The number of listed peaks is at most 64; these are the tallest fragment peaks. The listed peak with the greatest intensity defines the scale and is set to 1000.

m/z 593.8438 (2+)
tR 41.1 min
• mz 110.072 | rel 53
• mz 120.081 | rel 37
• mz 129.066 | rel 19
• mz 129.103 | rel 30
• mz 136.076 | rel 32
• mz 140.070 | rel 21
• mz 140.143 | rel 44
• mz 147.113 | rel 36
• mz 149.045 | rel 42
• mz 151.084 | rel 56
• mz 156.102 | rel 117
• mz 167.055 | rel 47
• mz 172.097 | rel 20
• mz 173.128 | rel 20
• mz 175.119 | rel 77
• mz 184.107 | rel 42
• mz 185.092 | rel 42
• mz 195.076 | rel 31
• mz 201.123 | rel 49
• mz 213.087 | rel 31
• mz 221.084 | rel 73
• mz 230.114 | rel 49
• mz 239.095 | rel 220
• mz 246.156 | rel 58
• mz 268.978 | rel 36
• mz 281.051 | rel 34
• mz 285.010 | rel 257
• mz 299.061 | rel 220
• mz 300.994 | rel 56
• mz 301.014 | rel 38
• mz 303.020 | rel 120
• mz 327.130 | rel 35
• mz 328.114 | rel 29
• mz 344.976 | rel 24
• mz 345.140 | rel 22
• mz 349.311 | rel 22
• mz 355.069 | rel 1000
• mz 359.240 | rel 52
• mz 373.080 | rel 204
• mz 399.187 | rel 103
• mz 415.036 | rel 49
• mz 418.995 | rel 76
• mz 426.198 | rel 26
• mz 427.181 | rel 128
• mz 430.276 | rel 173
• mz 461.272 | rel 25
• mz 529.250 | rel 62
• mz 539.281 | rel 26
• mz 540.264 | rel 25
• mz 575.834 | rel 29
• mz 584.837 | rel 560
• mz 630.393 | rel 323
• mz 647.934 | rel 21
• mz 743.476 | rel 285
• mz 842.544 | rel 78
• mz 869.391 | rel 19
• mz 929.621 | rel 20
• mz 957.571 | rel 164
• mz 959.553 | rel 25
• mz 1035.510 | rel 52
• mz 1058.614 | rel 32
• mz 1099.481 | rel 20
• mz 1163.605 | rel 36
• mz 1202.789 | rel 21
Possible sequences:
#1 QTDVIK(lac)AIAR | 0.90
PTMs: lactylation on K6 | From protein: NADH dehydrogenase [ubiquinone] flavoprotein 1, mitochondrial (LOC113211014, A0A6J1SUR9) | Neutral mass: 1185.673 Da | Residues whose order the peaks leave open: none
Interpreted peaks: y(1) = 175.12; b(2)-NH3 = 213.09; b(2) = 230.11; y(2) = 246.16; b(3)-H2O = 327.13; b(3)-NH3 = 328.11; b(3) = 345.14; y(3) = 359.24; b(4)-H2O = 426.20; b(4)-NH3 = 427.18; y(4) = 430.28; b(5)-H2O = 539.28; b(5)-NH3 = 540.26; precursor-H2O 2+ = 584.84; y(5) = 630.39; y(6) = 743.48; y(7) = 842.54; y(8) = 957.57; y(9) = 1058.61

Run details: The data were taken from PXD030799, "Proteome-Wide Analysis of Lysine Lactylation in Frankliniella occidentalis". In terms of species, the sample is from Frankliniella sp. BIOUG14947-G11. Whole thrips ground in liquid nitrogen, urea lysis, TCA precipitation, trypsin digestion, anti-L-lactyllysine antibody immunoaffinity enrichment; nanoLC reversed-phase C18, 60 min gradient, Orbitrap data-dependent MS/MS (HCD). Sample details: material: whole insect; extract: anti-lactyllysine immunoaffinity enrichment. Protein cleavage by trypsin. The instrument in this experiment was Q Exactive HF; ions were fragmented by HCD.